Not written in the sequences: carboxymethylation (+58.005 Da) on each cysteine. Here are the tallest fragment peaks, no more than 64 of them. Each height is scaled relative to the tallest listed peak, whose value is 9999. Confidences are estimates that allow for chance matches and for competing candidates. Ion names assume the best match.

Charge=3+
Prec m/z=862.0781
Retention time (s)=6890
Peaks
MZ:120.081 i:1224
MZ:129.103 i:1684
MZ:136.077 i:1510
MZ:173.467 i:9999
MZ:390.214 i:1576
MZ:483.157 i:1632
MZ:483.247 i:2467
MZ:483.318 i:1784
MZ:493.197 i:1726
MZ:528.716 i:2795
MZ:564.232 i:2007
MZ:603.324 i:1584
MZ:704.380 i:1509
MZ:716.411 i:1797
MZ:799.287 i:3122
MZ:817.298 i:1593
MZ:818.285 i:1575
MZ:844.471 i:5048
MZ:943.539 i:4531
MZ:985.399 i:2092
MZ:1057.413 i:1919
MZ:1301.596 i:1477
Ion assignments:
immonium F: 120.081
y4+: 390.214
b10++: 493.197
b11++: 528.716
b12++: 564.232
y6+: 603.324
y7+: 716.411
b8-H2O+: 799.287
b8+: 817.298
y8+: 844.471
y9+: 943.539
b10+: 985.399
Best hit: [+42.0106]-AGGHCGSFPAAAAGSGEIVQLNVGGTR (prob. 90%)
Modified residues: acetylation on the N-terminus
Mass error: -0.4 ppm
Share of listed intensity explained: 53%
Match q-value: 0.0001
Measured neutral mass: 2583.212 Da
Order not shown by the fragments: A1-F8, P9-A10, A13-I18, N22-V23, G24-R27

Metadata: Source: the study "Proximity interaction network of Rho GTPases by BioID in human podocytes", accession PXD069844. In terms of species, the sample is from Homo sapiens. Experimental condition: material: immortalized podocytes, streptavidin pulldown; treatment: BioID bait Cdc42; genotype: wild type. Proteolysis was carried out with trypsin. Acquired on Orbitrap Fusion.